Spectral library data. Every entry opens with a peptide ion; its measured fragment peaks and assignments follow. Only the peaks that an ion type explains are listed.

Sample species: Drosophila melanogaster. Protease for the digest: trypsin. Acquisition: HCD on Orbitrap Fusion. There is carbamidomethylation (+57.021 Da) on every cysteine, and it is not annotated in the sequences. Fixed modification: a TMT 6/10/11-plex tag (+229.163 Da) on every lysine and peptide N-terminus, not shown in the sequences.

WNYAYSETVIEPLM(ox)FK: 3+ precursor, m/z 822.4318
(120.081 33) <imm F>; (136.075 75) <imm Y>; (159.091 10) <imm W>; (230.170 100) <tag ion>; (376.276 37) <y1>; (408.763 9) <y5-64(2+)>; (440.761 26) <y5(2+)>; (523.344 43) <y2>;
(530.292 18) <b2>; (606.381 36) <y3-64>; (670.379 15) <y3>; (693.356 37) <b3>; (764.391 82) <b4>; (816.520 52) <y5-64>; (880.518 18) <y5>; (927.457 59) <b5>;
(1014.494 13) <b6>; (1122.644 10) <y7>; (1143.530 17) <b7>; (1226.573 18) <b8-18>; (1227.570 27) <b8-18+i>; (1244.579 23) <b8>
ID confidence: 99%